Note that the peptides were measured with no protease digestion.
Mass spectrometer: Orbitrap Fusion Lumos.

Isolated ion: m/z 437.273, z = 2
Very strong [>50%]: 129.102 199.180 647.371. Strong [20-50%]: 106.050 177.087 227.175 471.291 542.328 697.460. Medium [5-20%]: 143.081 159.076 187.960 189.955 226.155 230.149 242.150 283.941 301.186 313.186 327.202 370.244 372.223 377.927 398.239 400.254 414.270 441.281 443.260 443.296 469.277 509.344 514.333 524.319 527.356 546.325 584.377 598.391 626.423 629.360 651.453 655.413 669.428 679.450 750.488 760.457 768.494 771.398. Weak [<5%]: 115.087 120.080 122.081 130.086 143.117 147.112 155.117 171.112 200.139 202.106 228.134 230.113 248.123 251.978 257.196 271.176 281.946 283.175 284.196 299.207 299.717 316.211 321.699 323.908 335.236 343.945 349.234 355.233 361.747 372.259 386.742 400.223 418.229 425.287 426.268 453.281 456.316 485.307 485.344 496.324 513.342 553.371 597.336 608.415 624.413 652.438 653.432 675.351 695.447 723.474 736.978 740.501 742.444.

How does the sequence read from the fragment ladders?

At charge 2+, a precursor m/z of 437.273 gives a neutral mass of 872.531 Da.

y series read C-terminus first; origin at water plus a proton (19.018):
y1 106.050: +87.032 = S
y2 177.087: +71.037 = A
y3 248.123: +71.036 = A
y5 418.229: +170.106 = maybe A + V, or G + L/I; order not shown
y6 546.325: +128.096 = K
y7 647.371: +101.046 = T
y8 760.457: +113.086 = L/I
Going from the last y ion to the whole peptide (MH+): 113.08 = L/I

b fragments, read from the N-terminus, starting with one proton (1.007):
b2 227.175: +226.168 = perhaps L/I + L/I
b4 456.316: +229.141 = maybe K + T; order not shown
b5 527.356: +71.040 = A
b6 626.423: +99.067 = V
b7 697.460: +71.037 = A
b8 768.494: +71.034 = A
From: last b ion; to: whole peptide (MH+ - H2O); difference: 87.03 = S

Match = LITKAVAAS, mass (calc.) = 872.533 Da. Caveat: nothing in these steps tells L from I.

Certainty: firm
Assigned peaks: 106.050 [y1+]; 115.087 [AA-CO internal]; 143.081 [AA internal]; 143.117 [AV-CO internal]; 159.076 [y2-H2O+]; 171.112 [AV internal]; 177.087 [y2+]; 199.180 [a2+]; 200.139 [KA internal]; 227.175 [b2+]; 230.113 [y3-H2O+]; 230.149 [TK internal]; 242.150 [AVA internal]; 248.123 [y3+]; 283.175 [TKA-H2O internal]; 299.207 [KAV internal]; 301.186 [TKA internal]; 313.186 [AVAA internal]; 349.234 [b7++]; 370.244 [KAVA internal]; 400.223 [y5-H2O+]; 400.254 [TKAV internal]; 414.270 [ITKA internal]; 418.229 [y5+]; 456.316 [b4+]; 509.344 [b5-H2O+]; 527.356 [b5+]; 546.325 [y6+]; 608.415 [b6-H2O+]; 626.423 [b6+]; 629.360 [y7-H2O+]; 647.371 [y7+]; 679.450 [b7-H2O+]; 697.460 [b7+]; 740.501 [a8+]; 742.444 [y8-H2O+]; 750.488 [b8-H2O+]; 760.457 [y8+]; 768.494 [b8+]